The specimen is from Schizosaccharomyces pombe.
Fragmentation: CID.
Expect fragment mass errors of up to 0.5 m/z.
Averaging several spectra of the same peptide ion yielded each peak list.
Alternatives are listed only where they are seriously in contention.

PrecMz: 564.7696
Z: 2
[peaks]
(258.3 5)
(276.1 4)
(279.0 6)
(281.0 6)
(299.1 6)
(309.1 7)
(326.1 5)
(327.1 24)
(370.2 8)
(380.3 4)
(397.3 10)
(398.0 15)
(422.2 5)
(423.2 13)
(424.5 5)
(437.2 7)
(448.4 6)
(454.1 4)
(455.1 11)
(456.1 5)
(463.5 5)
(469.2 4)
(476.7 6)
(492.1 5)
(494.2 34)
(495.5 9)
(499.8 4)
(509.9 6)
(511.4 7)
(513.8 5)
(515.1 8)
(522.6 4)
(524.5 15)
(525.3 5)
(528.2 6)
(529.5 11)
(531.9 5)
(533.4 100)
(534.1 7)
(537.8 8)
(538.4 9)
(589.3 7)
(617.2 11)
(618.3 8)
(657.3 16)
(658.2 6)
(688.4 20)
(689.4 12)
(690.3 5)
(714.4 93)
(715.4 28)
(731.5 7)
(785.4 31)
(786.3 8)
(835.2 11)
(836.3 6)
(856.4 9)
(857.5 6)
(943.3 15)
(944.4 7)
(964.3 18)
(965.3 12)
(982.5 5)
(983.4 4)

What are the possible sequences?
QGSAAGYAFEK
ID confidence: 0.99

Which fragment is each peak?
y2+	276.1
b4-H2O+	326.1
b4-NH3+	327.1
y3+	423.2
b6-H2O+	454.1
b6-NH3+	455.1
y4+	494.2
b7-H2O+	617.2
y5+	657.3
y5+ isotope	658.2
y6+	714.4
y6+ isotope	715.4
y7+	785.4
y7+ isotope	786.3
y8+	856.4
y8+ isotope	857.5
y9+	943.3
y9+ isotope	944.4
b10-H2O+	964.3
b10-H2O+ isotope	965.3

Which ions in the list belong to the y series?
y2, y3, y4, y5, y6, y7, y8 and y9.

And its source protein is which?
Probable vesicular-fusion protein sec17 homolog (sec17, Q9P4X4), residues 50 to 60.

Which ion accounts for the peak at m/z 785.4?
At m/z 785.4: y7+, corresponding to the last 7 residues (AGYAFEK), charge 1+.